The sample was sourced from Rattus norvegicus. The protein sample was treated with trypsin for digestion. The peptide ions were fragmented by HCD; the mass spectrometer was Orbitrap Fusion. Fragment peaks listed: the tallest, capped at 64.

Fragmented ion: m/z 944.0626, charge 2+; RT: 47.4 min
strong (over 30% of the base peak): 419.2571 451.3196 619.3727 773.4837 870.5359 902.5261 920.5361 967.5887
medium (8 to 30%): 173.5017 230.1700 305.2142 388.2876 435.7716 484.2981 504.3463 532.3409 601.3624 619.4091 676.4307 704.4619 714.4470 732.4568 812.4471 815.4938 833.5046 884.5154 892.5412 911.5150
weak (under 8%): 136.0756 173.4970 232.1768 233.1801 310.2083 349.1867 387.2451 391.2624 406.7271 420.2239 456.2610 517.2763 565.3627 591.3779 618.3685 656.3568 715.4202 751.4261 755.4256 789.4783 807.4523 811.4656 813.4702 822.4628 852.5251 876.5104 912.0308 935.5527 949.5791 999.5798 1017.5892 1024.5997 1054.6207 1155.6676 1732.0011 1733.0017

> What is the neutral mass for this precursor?
1886.111 Da, i.e. (m/z − 1.00728) × 2.

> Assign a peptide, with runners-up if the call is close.
(+304.21)-NLSITSPPPGPAK(+304.21)
Posterior probability: 0.99

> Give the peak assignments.
cleaved tag at 305.2142 | internal PPPG at 349.1867 | a1 at 391.2624 | b1 at 419.2571 | internal PPGPA at 420.2239 | y6 2+ at 435.7716 | y1 at 451.3196 | y7 2+ at 484.2981 | a2 at 504.3463 | internal PPPGPA at 517.2763 | b2 at 532.3409 | a3 at 591.3779 | b3-H2O at 601.3624 | b3 at 619.3727 | y3 at 619.4091 | y4 at 676.4307 | a4 at 704.4619 | b4-H2O at 714.4470 | b4 at 732.4568 | y5 at 773.4837 | b5-H2O at 815.4938 | b5 at 833.5046 | y6 at 870.5359 | a6 at 892.5412 | b6-H2O at 902.5261 | b6 at 920.5361 | precursor-NH3 2+ at 935.5527 | y7 at 967.5887 | b7-H2O at 999.5798 | b7 at 1017.5892 | y8 at 1054.6207 | y9 at 1155.6676